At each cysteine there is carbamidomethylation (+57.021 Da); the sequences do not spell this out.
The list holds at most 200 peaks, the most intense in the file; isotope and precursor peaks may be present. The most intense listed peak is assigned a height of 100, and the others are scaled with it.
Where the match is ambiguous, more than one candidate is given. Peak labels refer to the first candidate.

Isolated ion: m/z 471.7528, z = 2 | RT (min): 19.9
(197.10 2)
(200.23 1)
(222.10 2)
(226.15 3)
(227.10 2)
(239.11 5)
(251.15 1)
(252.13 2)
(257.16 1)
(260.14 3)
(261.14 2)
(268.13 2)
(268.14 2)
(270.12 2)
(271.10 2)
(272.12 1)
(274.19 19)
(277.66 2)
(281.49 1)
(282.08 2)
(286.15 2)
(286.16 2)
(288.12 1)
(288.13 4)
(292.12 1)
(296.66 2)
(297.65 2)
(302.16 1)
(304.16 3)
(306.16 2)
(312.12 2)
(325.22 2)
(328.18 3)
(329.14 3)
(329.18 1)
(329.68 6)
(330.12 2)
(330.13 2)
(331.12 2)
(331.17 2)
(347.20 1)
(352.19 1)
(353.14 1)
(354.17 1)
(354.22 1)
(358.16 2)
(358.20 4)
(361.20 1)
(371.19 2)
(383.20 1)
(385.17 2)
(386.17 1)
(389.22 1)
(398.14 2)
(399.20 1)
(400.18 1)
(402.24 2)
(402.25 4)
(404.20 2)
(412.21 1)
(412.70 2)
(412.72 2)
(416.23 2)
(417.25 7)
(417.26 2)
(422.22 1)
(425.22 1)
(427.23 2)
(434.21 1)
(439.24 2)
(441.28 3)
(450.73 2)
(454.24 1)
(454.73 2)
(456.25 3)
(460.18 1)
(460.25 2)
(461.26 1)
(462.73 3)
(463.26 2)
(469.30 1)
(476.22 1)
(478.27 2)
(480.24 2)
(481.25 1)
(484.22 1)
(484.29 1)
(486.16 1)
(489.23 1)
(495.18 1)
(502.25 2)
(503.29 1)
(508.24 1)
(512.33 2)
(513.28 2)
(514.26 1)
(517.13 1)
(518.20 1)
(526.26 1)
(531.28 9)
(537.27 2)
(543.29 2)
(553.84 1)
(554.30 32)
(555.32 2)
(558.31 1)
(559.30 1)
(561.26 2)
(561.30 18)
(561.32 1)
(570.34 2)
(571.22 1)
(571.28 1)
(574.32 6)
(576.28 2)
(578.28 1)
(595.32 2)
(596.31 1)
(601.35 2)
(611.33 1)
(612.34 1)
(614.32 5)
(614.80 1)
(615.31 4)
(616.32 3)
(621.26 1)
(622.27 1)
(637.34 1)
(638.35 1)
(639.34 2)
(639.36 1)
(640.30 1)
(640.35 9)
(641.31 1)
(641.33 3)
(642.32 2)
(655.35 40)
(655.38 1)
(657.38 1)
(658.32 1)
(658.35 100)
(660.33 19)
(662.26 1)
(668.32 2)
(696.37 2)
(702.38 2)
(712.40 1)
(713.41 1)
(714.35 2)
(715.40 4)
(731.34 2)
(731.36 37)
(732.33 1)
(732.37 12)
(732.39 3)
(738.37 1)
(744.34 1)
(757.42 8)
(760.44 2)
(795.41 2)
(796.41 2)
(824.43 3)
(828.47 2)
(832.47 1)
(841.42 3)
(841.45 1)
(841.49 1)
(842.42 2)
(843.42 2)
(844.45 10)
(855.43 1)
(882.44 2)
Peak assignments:
ion	m/z
y2 +VR	274.19
y3 +D	389.22
y4 +A	460.25
y5 +T	561.30
y6 +P	658.35
y6++	329.68
y7 +V	757.42
y5-H2O	543.29
y6-H2O	640.35
y6-NH3	641.33
y8-H2O++	427.23
b3-NH3	268.13
b6-NH3	537.27
a3	257.16
internal-TAD	288.12
internal-PTAD	385.17
Potential peptides:
1. ANVPTADVR, 99%
Calculated monoisotopic mass: 941.4930 Da; Error: -2.1 ppm; Share of listed intensity explained: 29%; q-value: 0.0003; From protein: Cystine-binding protein (CCNA_01508, A0A0H3C890); Protein's organism: Caulobacter vibrioides; Neutral mass: 941.491 Da
Apparently also in the isolation window: KIAQAEAQAAADVK [z=3] - b4 441.28, y6 574.32, y7 702.38, b7 712.40

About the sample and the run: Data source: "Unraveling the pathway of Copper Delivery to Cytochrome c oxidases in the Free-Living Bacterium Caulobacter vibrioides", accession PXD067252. Sample organism: Caulobacter vibrioides NA1000. Recorded for this sample: strain: NA1000; material: whole cells. The peptides come from proteins digested with trypsin. The instrument used was timsTOF Pro.